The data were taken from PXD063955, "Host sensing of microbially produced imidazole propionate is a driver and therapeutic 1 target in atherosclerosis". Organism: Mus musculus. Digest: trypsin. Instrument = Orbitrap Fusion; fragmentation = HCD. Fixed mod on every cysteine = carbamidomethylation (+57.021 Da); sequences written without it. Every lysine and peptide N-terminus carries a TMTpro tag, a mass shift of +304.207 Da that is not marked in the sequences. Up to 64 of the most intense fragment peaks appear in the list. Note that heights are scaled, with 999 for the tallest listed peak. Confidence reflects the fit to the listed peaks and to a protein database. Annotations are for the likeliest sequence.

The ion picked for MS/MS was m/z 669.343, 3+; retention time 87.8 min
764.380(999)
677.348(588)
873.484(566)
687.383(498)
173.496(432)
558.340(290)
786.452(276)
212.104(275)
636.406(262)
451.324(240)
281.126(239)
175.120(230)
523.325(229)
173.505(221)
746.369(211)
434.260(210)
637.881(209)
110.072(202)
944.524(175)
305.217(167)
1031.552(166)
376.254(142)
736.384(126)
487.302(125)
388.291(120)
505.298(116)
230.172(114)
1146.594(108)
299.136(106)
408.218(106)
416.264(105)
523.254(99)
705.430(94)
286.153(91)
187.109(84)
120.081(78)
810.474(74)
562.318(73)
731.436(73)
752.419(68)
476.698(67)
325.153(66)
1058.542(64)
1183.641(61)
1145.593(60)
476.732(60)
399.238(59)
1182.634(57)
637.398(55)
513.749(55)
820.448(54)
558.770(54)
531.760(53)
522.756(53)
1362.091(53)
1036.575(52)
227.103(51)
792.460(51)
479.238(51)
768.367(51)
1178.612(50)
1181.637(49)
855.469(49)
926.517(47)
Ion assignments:
y1: 175.120
y3: 416.264
y4: 487.302
y5: 558.340
y6: 687.383
y7: 786.452
y8: 873.484
y9: 944.524
y10: 1031.552
y11: 1145.593
b1: 434.260
b2: 505.298
b3: 562.318
b4: 677.348
b5: 764.380
y2-NH3: 286.153
y3-NH3: 399.238
y8-H2O: 855.469
y9-H2O: 926.517
b5-H2O: 746.369
a5: 736.384
internal-SV: 187.109
internal-PN: 212.104
internal-SPN-H2O: 281.126
internal-SPN: 299.136
whole tag: 305.217
Top hit: EAGDSPNSASVEAALQR (confident)
Molecular formula: C76[13C]7H137N23[15N]2O32 | Calculated monoisotopic mass: 2005.0037 Da | Intensity explained: 60% | Bonds covered: 15 of 16 | Protein: Integrator complex assembly factor BRAT1 (Brat1, Q8C3R1) | Protein positions: 739-755 | Organism: Mus musculus | Measured neutral mass: 2005.007 Da